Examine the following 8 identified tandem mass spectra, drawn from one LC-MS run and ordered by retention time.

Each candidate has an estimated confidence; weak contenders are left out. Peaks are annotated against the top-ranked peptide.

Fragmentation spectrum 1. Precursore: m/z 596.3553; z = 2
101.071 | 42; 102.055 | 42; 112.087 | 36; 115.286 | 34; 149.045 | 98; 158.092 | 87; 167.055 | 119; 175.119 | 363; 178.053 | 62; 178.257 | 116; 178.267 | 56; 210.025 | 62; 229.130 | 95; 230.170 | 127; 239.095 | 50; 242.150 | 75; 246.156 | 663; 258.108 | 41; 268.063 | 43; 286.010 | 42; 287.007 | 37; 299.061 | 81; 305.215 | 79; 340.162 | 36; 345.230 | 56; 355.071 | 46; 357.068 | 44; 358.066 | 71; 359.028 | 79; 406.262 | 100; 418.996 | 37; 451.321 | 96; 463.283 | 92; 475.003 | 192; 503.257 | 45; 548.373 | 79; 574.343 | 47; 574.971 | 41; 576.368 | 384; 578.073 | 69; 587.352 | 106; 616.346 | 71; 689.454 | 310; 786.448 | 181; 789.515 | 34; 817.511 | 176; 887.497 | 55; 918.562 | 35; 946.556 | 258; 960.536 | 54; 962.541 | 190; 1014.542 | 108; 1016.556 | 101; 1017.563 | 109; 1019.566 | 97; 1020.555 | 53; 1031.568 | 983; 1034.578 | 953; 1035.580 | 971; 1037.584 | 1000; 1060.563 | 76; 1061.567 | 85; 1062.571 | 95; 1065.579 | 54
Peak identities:
  101.071 immonium Q
  102.055 immonium E
  112.087 immonium R-NH3
  158.092 y1-NH3
  175.119 y1
  229.130 y2-NH3
  246.156 y2
  305.215 tag ion
  406.262 b1
  463.283 b2
  503.257 y4
  548.373 a3
  576.368 b3
  587.352 prec-H2O^2
  616.346 y5
  689.454 b4
  786.448 y7
  789.515 a5
  817.511 b5
  918.562 a6
  946.556 b6
Proposed peptide: (+304.21)-TGILQEAR
ID confidence: 99%
Bonds covered: 7 of 7
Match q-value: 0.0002
Protein's organism: Mus musculus
Neutral mass: 1190.696 Da

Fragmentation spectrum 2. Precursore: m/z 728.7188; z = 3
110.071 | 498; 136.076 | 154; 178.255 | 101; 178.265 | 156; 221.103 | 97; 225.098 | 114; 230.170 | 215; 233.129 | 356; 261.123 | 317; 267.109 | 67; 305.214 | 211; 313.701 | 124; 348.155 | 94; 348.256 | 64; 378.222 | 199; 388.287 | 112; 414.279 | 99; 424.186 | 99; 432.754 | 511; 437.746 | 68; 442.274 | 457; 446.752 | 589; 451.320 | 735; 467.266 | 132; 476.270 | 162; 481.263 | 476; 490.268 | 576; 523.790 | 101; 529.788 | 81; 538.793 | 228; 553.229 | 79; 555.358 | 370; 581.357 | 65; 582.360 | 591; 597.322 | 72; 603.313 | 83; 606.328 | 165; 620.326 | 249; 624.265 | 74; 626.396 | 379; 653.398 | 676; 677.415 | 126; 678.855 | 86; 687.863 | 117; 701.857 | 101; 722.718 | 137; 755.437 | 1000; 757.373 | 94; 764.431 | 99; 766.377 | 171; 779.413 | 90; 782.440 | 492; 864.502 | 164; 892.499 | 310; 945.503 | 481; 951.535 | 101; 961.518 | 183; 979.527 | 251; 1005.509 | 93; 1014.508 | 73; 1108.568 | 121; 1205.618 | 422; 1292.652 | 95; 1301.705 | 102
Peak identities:
  110.071 immonium H
  136.076 immonium Y
  225.098 HS internal
  233.129 PY-CO internal
  261.123 PY internal
  267.109 EH internal
  305.214 tag ion
  313.701 b3^2
  348.155 SPY internal
  378.222 b4^2
  414.279 a1
  424.186 PYY internal
  437.746 b5-H2O^2
  442.274 b1
  446.752 b5^2
  451.320 y1
  481.263 b6-H2O^2
  490.268 b6^2
  529.788 b7-H2O^2
  538.793 b7^2
  553.229 PYYE internal
  555.358 b2
  582.360 y2
  603.313 y7^2
  620.326 b8^2
  624.265 PYYEA internal
  626.396 b3
  653.398 y3
  701.857 b9^2
  722.718 prec-H2O^3
  755.437 b4
  757.373 b10-H2O^2
  764.431 y4-H2O
  766.377 b10^2
  782.440 y4
  864.502 a5
  892.499 b5
  945.503 y5
  951.535 a6
  961.518 b6-H2O
  979.527 b6
  1108.568 y6
  1205.618 y7
  1292.652 y8
Proposed peptide: (+304.21)-HLAEHSPYYEAMK(+304.21)
ID confidence: 99%
Bonds covered: 12 of 12
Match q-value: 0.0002
Protein's organism: Mus musculus
Neutral mass: 2183.135 Da

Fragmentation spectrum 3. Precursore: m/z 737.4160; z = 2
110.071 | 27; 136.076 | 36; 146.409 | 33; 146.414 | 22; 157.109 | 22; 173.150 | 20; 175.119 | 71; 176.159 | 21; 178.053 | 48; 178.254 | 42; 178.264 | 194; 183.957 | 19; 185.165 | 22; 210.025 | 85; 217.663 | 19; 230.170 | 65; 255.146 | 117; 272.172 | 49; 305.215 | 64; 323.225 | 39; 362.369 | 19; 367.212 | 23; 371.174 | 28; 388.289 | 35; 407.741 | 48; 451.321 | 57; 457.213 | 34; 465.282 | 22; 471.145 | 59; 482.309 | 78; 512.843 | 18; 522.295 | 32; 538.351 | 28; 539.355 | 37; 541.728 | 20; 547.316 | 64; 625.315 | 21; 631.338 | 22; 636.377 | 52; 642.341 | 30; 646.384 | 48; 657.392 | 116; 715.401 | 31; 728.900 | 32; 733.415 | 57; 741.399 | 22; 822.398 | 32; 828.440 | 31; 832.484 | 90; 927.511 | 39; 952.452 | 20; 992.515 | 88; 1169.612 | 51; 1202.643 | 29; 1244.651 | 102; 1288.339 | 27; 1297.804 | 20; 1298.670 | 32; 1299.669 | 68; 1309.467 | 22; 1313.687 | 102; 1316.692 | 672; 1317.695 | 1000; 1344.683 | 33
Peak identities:
  157.109 y1-H2O
  175.119 y1
  255.146 y2-NH3
  272.172 y2
  305.215 tag ion
  371.174 C(+57.02)PL internal
  465.282 y4-NH3
  482.309 y4
  547.316 b3
  625.315 y5-NH3
  642.341 y5
  646.384 b4
  715.401 b5-H2O
  728.900 prec-NH3^2
  733.415 b5
  828.440 y7
  832.484 b6
  927.511 y8
  992.515 b7
  1202.643 b9
Proposed peptide: (+304.21)-GGQVSVC(+57.02)PLPR
ID confidence: 99%
Bonds covered: 7 of 10
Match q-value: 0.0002
Neutral mass: 1472.817 Da

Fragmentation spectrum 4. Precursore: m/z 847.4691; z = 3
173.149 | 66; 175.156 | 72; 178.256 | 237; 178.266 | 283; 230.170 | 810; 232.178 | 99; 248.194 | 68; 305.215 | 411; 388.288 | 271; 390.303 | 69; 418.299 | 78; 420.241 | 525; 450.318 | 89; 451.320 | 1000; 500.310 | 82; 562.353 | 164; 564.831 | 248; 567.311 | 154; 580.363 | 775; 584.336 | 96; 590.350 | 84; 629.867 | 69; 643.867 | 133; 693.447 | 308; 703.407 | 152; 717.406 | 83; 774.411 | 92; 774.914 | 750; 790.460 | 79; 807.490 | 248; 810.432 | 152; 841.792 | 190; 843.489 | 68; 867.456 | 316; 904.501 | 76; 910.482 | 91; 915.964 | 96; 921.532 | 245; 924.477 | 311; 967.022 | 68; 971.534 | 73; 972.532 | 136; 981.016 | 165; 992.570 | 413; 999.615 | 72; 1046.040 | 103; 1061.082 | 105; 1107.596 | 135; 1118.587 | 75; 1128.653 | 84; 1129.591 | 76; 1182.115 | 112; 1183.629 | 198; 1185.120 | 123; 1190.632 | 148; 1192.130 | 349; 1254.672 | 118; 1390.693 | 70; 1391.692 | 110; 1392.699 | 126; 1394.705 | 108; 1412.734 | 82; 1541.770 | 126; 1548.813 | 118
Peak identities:
  305.215 tag ion
  420.241 b1
  451.320 y1
  500.310 b3^2
  562.353 y2-H2O
  564.831 b4^2
  567.311 b2
  580.363 y2
  584.336 b5-H2O^2
  643.867 b6^2
  693.447 y3
  717.406 b7^2
  774.914 b8^2
  790.460 y4-NH3
  807.490 y4
  810.432 b9^2
  841.792 prec-NH3^3
  867.456 b10^2
  904.501 y5-NH3
  915.964 b11-NH3^2
  921.532 y5
  924.477 b11^2
  981.016 b12^2
  992.570 y6
  999.615 b3
  1061.082 y13^2
  1107.596 y7
  1128.653 b4
  1254.672 y8
  1412.734 y10
  1541.770 y11
  1548.813 b8
Proposed peptide: (+304.21)-DFK(+304.21)EGTFDANNLEK(+304.21)
ID confidence: 99%
Bonds covered: 12 of 13
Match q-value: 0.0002
Protein's organism: Mus musculus
Neutral mass: 2539.385 Da

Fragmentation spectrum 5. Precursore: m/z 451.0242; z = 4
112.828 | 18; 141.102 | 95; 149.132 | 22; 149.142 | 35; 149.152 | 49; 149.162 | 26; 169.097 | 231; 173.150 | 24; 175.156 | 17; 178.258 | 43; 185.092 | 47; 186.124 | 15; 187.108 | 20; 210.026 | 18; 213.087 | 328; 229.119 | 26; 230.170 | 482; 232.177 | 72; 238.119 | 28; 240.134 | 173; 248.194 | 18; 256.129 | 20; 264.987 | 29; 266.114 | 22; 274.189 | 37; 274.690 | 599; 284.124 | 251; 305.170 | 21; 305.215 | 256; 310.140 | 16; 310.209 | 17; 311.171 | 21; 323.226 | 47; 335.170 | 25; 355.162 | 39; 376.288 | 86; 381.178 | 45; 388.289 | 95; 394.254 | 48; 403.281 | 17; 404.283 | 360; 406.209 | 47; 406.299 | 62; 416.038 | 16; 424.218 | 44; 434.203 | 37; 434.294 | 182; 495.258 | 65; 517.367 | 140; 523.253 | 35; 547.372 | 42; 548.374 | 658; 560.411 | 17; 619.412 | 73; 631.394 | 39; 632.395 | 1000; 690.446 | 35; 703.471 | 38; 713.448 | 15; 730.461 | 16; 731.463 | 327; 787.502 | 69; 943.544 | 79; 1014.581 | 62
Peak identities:
  141.102 AP-CO internal
  169.097 AP internal
  185.092 PD-CO internal
  213.087 PD internal
  229.119 ID internal
  240.134 APA internal
  274.690 y2^2
  284.124 PDA internal
  305.215 tag ion
  310.209 y3^2
  311.171 APAA internal
  355.162 DAPA internal
  376.288 a1
  381.178 PDAP internal
  394.254 y5^2
  404.283 b1
  434.294 y1-NH3
  517.367 b2
  523.253 PDAPAA internal
  548.374 y2
  619.412 y3
  632.395 b3
  690.446 y4
  703.471 a4
  713.448 b4-H2O
  731.463 b4
  787.502 y5
  943.544 b6
  1014.581 b7
Proposed peptide: (+304.21)-VIDVPDAPAAPK(+304.21)
ID confidence: 99%
Bonds covered: 9 of 11
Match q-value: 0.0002
Protein's organism: Mus musculus
Neutral mass: 1800.068 Da

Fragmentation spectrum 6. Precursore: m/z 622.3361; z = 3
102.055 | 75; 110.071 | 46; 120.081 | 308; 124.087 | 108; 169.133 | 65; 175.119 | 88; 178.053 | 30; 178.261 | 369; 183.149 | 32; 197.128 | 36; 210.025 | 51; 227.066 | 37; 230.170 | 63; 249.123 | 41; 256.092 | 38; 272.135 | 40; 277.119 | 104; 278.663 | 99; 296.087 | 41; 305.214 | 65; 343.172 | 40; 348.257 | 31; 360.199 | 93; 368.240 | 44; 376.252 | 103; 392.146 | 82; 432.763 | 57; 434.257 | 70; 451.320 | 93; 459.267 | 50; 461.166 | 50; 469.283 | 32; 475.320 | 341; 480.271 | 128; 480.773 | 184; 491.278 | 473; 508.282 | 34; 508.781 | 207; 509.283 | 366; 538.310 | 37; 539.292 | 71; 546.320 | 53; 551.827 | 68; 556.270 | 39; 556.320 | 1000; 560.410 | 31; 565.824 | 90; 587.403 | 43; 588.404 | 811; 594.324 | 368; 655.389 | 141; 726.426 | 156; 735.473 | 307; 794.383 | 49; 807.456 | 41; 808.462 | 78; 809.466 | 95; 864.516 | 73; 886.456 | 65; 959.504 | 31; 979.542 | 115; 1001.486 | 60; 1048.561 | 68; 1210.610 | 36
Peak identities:
  102.055 immonium E
  120.081 immonium F
  169.133 VP-CO internal
  175.119 y1
  197.128 VP internal
  249.123 FE-CO internal
  272.135 y2-NH3
  277.119 FE internal
  278.663 y5^2
  305.214 tag ion
  343.172 y3-NH3
  348.257 a1
  360.199 y3
  376.252 b1
  392.146 FED internal
  459.267 y4
  475.320 b2
  539.292 y5-NH3
  556.320 y5
  560.410 a3
  588.404 b3
  655.389 y6
  726.426 y7
  735.473 b4
  864.516 b5
  886.456 y8
  979.542 b6
  1001.486 y9
  1210.610 b8
Proposed peptide: (+304.21)-AVIFEDC(+57.02)AVPVANR
ID confidence: 99%
Bonds covered: 12 of 13
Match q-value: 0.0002
Protein's organism: Mus musculus
Neutral mass: 1863.986 Da

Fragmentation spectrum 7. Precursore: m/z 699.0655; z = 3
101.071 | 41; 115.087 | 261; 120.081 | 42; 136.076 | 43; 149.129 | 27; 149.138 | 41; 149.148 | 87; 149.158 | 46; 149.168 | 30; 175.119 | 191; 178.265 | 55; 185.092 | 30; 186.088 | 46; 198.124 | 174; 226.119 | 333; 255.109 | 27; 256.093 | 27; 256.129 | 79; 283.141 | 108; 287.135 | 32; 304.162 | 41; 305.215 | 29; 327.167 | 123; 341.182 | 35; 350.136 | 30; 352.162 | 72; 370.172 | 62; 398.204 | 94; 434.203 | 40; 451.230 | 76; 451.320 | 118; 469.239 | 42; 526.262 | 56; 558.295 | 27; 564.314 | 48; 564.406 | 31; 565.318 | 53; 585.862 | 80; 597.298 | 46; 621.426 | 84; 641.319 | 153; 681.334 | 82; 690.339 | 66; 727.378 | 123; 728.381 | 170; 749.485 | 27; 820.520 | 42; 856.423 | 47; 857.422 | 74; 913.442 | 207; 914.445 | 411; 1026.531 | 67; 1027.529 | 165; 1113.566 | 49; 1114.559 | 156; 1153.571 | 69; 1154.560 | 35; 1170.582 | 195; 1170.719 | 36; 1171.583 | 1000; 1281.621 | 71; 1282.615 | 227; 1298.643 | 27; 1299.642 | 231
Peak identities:
  101.071 immonium Q
  185.092 b2
  256.129 b3
  305.215 tag ion
  327.167 b4
  398.204 b5
  451.230 b6-H2O
  451.320 y1
  469.239 b6
  526.262 b7
  564.406 y2
  585.862 y9^2
  597.298 b8
  621.426 y3
  749.485 y4
  820.520 y5
  1170.719 y9
Proposed peptide: (+42.01)-AAAAAAGAASGLPGPVAQGLK(+304.21)
ID confidence: 90%
Bonds covered: 13 of 20
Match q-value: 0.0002
Protein's organism: Mus musculus
Neutral mass: 2094.175 Da

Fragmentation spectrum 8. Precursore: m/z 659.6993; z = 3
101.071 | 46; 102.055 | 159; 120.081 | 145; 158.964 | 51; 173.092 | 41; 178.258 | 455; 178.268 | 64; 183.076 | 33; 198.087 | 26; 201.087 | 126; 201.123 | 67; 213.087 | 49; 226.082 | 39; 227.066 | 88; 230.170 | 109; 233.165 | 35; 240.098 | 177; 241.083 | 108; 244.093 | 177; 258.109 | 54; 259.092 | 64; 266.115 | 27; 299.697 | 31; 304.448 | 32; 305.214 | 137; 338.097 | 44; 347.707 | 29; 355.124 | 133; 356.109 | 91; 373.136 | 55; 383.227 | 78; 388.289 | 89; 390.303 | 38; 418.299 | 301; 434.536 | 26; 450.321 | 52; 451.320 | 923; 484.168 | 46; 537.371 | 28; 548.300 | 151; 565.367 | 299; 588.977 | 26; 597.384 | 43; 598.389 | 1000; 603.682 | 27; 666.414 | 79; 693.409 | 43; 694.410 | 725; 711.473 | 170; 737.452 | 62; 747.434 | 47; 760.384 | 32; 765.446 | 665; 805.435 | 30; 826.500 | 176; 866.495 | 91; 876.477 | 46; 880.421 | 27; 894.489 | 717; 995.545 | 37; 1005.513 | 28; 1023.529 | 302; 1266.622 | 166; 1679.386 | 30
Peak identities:
  101.071 immonium Q
  102.055 immonium E
  120.081 immonium F
  173.092 EA-CO internal
  183.076 EA-H2O internal
  201.087 EA internal
  240.098 EQ-H2O internal
  241.083 EE-H2O internal
  244.093 QD internal
  258.109 EQ internal
  259.092 EE internal
  299.697 y2^2
  305.214 tag ion
  355.124 EQD-H2O internal
  373.136 EQD internal
  390.303 a1
  418.299 b1
  451.320 y1
  537.371 a2
  565.367 b2
  598.389 y2
  666.414 a3
  694.410 b3
  711.473 y3
  737.452 a4
  747.434 b4-H2O
  765.446 b4
  826.500 y4
  866.495 a5
  876.477 b5-H2O
  894.489 b5
  1005.513 b6-H2O
  1023.529 b6
  1266.622 b8
Proposed peptide: (+304.21)-LFEAEEQDLFK(+304.21)
ID confidence: 99%
Bonds covered: 10 of 10
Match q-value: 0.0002
Protein's organism: Mus musculus
Neutral mass: 1976.076 Da

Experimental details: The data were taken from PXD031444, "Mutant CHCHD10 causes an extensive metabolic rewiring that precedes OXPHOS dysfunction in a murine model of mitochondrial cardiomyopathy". The sample under study is from Mus musculus. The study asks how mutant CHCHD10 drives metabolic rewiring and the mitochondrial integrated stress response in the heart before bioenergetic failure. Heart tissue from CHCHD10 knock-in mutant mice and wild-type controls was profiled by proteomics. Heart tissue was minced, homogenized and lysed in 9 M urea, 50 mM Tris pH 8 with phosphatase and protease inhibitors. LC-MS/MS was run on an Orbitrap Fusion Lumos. The protein sample was treated with trypsin for digestion. Spectra from Orbitrap Fusion Lumos, fragmentation method HCD.